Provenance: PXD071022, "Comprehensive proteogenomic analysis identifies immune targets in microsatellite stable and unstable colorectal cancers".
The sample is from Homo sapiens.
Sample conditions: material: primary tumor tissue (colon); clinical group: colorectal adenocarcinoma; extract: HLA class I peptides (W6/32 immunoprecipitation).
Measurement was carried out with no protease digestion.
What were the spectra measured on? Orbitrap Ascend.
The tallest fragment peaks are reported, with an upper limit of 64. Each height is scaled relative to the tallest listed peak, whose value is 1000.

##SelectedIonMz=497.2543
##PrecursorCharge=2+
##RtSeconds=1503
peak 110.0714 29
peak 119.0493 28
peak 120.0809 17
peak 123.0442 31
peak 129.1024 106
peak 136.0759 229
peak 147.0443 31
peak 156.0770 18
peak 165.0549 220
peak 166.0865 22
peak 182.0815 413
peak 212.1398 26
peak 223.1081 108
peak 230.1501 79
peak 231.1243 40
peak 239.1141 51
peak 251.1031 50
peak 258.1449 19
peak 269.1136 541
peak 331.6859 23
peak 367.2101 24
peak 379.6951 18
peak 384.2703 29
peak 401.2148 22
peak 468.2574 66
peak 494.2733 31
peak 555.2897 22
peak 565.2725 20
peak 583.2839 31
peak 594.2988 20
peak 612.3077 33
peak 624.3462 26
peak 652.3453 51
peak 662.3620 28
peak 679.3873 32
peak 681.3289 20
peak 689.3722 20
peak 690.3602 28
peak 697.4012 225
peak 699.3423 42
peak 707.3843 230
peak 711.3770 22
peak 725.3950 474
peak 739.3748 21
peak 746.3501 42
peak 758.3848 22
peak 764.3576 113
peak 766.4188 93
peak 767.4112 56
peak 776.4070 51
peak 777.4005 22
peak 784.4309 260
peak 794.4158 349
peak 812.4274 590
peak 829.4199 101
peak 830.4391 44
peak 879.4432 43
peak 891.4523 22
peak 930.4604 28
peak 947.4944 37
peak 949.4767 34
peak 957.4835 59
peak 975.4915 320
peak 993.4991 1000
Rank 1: TKHTSGLSY
Assignment confidence: secure, 99%
Modifications: none
Calculated mass: 992.4927 Da
Bond coverage: 7 of 8
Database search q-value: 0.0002
Organism: Homo sapiens
Order not fixed by the main ion series: T1-K2
Identified fragments: parent at 993.4991; b8 at 812.4274; y2 at 269.1136; b7 at 725.3950; y1 at 182.0815; b8-H2O at 794.4158; a8 at 784.4309; b7-H2O at 707.3843; imm. Y at 136.0759; a7 at 697.4012; y7 at 764.3576; b2 at 230.1501; b4 at 468.2574; HT internal at 239.1141; y2-H2O at 251.1031; y7-H2O at 746.3501; b6 at 612.3077; imm. H at 110.0714; b2-H2O at 212.1398; b3 at 367.2101; b5 at 555.2897; b6-H2O at 594.2988; SGL internal at 258.1449